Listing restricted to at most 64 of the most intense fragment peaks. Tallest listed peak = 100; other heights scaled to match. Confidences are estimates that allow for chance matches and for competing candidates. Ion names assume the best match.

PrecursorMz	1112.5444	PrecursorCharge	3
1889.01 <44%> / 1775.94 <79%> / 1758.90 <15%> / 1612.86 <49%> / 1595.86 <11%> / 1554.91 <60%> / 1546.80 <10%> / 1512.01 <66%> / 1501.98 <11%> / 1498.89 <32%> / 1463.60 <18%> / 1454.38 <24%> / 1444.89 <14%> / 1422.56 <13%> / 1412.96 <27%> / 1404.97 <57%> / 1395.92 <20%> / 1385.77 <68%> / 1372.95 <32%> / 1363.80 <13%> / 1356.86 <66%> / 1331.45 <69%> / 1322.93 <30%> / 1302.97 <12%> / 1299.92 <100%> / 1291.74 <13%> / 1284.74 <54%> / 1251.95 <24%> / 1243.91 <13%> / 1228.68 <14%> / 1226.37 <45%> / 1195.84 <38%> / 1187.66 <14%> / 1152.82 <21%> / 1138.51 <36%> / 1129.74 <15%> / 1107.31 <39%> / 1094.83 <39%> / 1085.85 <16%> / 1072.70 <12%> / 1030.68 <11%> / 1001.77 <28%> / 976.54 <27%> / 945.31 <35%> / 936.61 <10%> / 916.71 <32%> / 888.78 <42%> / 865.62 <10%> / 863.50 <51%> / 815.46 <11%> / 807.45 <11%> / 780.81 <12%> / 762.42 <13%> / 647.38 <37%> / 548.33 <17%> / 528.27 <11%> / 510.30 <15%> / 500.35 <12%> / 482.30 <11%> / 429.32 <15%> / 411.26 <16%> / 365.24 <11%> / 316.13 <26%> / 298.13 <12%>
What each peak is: 1775.94 [y16+], 1331.45 [y24++], 1385.77 [y13+], 1404.97 [y25++], 1284.74 [y12+], 863.50 [y8+], 1612.86 [y15+], 1889.01 [y17+], 888.78 [y16++], 1094.83 [y19++], 1195.84 [y21++], 647.38 [y6+], 1138.51 [y20++], 945.31 [y17++], 1498.89 [y14+], 1001.77 [y18++], 976.54 [y9+], 316.13 [b3+], 1454.38 [y26++], 1395.92 [y25-H2O++], 548.33 [y5+], 1085.85 [y19-H2O++], 411.26 [b4-H2O+], 1758.90 [y16-NH3+], 429.32 [b4+ or y4-H2O+], 510.30 [b5-H2O+], 762.42 [y7+], 1302.97 [y23++], 500.35 [a5+], 298.13 [b3-H2O+], 815.46 [b8-H2O+], 528.27 [b5+], 1595.86 [y15-NH3+]
Best hit: EGELVM(ox)GTIDSWLIYNLTGNHITDVTNASR
ID confidence: confident, 99%
Modified residues: oxidation on M6
Monoisotopic mass: 3334.6140 Da
Precursor error: -0.8 ppm
Explained intensity: 57%
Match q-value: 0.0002
Precursor neutral mass: 3334.611 Da
Stretches of unproven order: E1-E3, T8-I9, G19-H21, T26-R30

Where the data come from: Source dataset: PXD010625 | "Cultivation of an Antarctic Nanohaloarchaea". Experimental condition: run type: fraction series; organism: Candidatus Nanohaloarchaeum antarcticus with Halorubrum lacusprofundi (enrichment co-culture); material: cells (whole cell protein extract); extract: SDS-PAGE gel slice, in-gel trypsin digest; fraction: gel slice 52-95 kDa. Digestion was done with trypsin. Mass spectrometer: Orbitrap Fusion Lumos. MS2 resolution: low (0.5 m/z tolerance).